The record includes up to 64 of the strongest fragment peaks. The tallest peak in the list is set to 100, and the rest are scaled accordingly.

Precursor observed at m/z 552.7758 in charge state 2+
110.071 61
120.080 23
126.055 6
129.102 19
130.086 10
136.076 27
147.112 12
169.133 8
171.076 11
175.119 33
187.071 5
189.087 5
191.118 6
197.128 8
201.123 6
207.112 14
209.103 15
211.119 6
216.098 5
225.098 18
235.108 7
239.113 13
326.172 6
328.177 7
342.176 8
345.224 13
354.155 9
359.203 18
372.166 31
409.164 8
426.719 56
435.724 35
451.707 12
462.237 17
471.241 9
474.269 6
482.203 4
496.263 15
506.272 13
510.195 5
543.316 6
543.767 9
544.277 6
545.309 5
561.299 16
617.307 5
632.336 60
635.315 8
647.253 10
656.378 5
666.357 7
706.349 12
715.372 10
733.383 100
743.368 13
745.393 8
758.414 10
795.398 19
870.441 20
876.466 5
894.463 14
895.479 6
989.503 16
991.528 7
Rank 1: YAHTASEGLR (firm, 99%)
Formula: C47H73N15O16
Calculated mass: 1103.5360 Da
Error: +1.0 ppm
Intensity explained: 60%
Protein match: Collagen alpha-1(XIV) chain (COL14A1, Q05707)
Residues: 426-435
Neutral mass: 1103.537 Da
Marked peaks:
mz,ion
110.071,immonium H
136.076,immonium Y
175.119,y1
187.071,internal-EG
207.112,a2
209.103,internal-AH
211.119,internal-HT-CO
235.108,b2
239.113,internal-HT
345.224,y3
354.155,b3-H2O
372.166,b3
426.719,y8-H2O^2
435.724,y8^2
462.237,y9-H2O^2
471.241,y9^2
474.269,y4
543.767,prec-H2O^2
544.277,y5-NH3
561.299,y5
632.336,y6
715.372,y7-H2O
733.383,y7
870.441,y8

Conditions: The sample material stems from Homo sapiens. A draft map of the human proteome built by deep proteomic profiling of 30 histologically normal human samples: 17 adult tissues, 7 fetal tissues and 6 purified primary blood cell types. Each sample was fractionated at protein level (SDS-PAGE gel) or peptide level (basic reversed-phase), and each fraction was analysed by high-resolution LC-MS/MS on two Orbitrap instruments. Sample conditions: clinical group: histologically normal; time: adult; material: rectum; extract: SDS-PAGE gel protein fractionation; method: gel fractionation, LTQ Orbitrap Elite; fraction: 08. For these spectra the fragmentation method was HCD.